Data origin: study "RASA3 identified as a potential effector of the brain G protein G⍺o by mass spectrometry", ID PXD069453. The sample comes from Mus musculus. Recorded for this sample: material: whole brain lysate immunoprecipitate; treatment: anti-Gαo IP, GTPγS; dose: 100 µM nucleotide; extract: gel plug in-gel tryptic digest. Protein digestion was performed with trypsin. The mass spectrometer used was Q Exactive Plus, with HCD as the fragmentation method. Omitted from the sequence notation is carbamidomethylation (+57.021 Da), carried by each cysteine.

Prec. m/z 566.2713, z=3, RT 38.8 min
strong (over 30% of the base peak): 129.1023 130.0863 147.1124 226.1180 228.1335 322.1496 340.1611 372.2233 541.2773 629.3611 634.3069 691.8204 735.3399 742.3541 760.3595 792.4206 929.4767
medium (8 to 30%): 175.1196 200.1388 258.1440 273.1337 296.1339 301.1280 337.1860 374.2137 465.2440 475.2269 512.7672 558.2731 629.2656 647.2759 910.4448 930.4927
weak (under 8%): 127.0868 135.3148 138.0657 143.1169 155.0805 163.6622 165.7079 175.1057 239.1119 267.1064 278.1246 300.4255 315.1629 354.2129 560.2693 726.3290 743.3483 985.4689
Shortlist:
1. GGLSDGEGPPGGRGEAQR (confidence 90%)
Mods: none
Molecular formula: C67H109N25O27
Calculated monoisotopic mass: 1695.7925 Da
Precursor error: -0.2 ppm
Matched intensity: 30%
Cleavages seen: 8 of 17
Species: Mus musculus
Residues whose order the peaks leave open: G1-L3, G6-E7, P9-R13, G14-E15, A16-Q17
Assigned peaks: 175.12 -> y1, 200.14 -> a3, 228.13 -> b3, 258.14 -> GLS internal, 315.16 -> b4, 374.21 -> y3, 512.77 -> y10++, 541.28 -> y11++, 560.27 -> y5, 634.31 -> y13++, 691.82 -> y14++, 726.33 -> y15-H2O++, 735.34 -> y15++, 910.44 -> y9-NH3
Likely interfering peptide: TTHYGSLPQK (2+), giving 147.11 -> y1, 340.16 -> b3, 372.22 -> y3, 629.36 -> y6, 647.28 -> b6, 760.36 -> b7, 792.42 -> y7, 929.48 -> y8, 985.47 -> b9